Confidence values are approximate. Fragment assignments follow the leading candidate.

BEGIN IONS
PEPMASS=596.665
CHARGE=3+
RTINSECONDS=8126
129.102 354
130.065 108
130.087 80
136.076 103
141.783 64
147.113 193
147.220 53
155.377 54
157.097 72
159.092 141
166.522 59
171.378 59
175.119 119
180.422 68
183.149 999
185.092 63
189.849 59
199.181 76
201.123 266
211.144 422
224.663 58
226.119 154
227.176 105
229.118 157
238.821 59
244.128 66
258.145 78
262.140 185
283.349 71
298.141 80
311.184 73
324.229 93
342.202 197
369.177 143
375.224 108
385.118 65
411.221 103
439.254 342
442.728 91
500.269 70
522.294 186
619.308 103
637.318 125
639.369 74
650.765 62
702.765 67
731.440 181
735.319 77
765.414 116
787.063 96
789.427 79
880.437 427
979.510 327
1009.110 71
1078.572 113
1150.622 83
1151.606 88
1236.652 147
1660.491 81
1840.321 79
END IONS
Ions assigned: 147.113 y_1, 262.140 y_2, 375.224 y_3, 522.294 y_4, 637.318 y_5, 765.414 y_6, 880.437 y_7, 979.510 y_8, 1078.572 y_9, 1236.652 y_11, 789.427 y_14^2+, 211.144 b_2, 324.229 b_3, 439.254 b_4, 639.369 b_6, 129.102 y_1-H2O, 130.087 y_1-NH3, 244.128 y_2-H2O, 619.308 y_5-H2O, 183.149 a_2, 199.181 LL-CO internal, 201.123 IS internal, 227.176 LL internal, 229.118 LD internal, 258.145 SAV internal, 342.202 LLD internal
Candidate: PLLDISAVVDKDFLDK
Estimated probability: 99%
Modifications: none | Formula: C82H134N18O26 | Bonds covered: 14 of 15 | Residues whose order the peaks leave open: P1-L2

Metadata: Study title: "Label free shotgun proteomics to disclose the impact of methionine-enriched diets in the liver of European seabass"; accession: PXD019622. Taxonomy: Dicentrarchus labrax. Conditions of this sample: material: liver; time: 85 days of feeding. The protein sample was treated with trypsin for digestion. Spectra were acquired on Q Exactive.